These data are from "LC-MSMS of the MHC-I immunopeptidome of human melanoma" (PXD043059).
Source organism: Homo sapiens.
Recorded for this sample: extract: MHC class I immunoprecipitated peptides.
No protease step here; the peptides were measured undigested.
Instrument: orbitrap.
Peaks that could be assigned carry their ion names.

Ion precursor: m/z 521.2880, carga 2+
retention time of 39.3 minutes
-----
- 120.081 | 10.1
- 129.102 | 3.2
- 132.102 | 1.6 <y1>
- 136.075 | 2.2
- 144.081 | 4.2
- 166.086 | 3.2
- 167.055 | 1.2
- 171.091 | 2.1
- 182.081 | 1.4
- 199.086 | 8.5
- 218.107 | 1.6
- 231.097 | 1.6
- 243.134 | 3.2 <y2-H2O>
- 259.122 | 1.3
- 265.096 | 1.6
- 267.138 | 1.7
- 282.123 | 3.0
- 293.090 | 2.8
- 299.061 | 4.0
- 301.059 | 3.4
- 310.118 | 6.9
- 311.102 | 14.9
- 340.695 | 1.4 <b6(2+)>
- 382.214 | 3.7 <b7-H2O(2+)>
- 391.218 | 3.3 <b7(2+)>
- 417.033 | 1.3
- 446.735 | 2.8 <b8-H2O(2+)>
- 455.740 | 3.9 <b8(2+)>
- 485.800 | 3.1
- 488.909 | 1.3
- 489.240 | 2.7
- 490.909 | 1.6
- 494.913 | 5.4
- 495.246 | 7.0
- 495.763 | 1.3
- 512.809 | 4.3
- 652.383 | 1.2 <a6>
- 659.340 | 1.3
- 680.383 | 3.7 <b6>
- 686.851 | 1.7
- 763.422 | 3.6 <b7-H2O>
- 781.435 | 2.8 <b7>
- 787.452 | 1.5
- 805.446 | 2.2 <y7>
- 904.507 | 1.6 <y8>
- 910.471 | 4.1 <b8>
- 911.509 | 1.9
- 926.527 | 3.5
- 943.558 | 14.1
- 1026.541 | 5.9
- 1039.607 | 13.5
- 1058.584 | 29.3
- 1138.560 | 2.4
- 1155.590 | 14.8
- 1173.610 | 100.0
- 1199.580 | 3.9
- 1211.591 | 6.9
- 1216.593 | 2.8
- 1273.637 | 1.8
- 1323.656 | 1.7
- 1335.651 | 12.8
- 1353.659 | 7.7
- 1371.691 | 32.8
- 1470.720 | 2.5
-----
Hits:
#1 HVRSTVTEL (90%)
PTMs: none
Formula: C44H76N14O15
Monoisotopic mass: 1040.5615 Da
Matched intensity: 10%
Protein: DnaJ homolog subfamily C member 10 (DNAJC10, Q8IXB1)
Position in protein: 232-240
Stretches of unproven order: R3-V6